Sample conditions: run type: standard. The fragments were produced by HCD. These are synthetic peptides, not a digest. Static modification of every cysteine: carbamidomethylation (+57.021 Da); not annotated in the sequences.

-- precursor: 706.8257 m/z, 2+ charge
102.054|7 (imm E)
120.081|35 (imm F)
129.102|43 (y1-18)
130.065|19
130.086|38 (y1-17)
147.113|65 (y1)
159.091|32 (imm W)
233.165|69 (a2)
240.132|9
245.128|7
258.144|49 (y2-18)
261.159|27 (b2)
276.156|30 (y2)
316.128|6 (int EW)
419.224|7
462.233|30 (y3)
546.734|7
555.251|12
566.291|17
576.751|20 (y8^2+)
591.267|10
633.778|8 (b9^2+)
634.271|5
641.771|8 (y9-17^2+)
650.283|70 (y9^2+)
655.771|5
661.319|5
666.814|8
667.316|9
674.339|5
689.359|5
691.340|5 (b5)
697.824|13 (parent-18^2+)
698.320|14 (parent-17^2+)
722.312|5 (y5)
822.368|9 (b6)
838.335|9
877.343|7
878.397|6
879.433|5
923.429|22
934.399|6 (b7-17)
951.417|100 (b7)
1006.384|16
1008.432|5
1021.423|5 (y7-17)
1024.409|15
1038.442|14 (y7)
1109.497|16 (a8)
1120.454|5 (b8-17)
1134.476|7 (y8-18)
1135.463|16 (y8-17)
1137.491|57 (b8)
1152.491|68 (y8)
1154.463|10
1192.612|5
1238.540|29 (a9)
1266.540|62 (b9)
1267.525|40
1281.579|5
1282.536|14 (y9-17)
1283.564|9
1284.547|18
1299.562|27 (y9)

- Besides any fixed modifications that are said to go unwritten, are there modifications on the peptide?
  No reportable modification.

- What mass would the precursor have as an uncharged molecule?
  1411.637 Da, calculated as (m/z − 1.00728) × 2.

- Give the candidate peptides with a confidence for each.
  {"IFNCRMEWEK": 0.99}

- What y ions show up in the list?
  y1, y2, y3, y5, y7, y8 and y9.

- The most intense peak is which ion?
  The peak at m/z 951.417 is b7: the first 7 residues (IFNCRME), charge 1+.